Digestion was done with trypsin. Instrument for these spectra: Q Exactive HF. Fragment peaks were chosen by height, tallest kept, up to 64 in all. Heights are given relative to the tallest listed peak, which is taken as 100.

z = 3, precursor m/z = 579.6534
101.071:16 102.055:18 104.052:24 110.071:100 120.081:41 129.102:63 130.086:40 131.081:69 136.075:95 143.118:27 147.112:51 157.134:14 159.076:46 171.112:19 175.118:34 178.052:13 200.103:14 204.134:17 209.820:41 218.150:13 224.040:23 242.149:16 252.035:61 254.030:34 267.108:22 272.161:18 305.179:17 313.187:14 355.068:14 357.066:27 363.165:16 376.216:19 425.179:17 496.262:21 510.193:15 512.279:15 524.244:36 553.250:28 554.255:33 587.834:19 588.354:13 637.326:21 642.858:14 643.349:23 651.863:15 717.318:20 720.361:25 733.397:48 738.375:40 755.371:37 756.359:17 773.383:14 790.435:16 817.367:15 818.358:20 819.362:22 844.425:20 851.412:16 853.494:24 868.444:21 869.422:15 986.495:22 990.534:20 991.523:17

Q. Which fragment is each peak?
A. 147.112 y1; 218.150 y2; 305.179 y3; 376.216 y4; 853.494 y8; 990.534 y9; 587.834 y11^2+; 651.863 y12^2+; 733.397 y13^2+; 159.076 b2; 272.161 b3; 129.102 y1-H2O; 130.086 y1-NH3; 642.858 y12-H2O^2+; 643.349 y12-NH3^2+; 131.081 a2; 313.187 int(QAI); 363.165 int(YQA); 101.071 imm Q; 110.071 imm H; 136.075 imm Y

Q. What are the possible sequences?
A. SAIYQAIHHQLVASAK
Probability: 0.99
Could also be: none close

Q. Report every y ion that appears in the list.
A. y1, y2, y3, y4, y8, y9, y11, y12 and y13.

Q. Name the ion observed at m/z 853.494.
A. You are looking at y8 at m/z 853.494, which corresponds to the last 8 residues (HQLVASAK), charge 1+.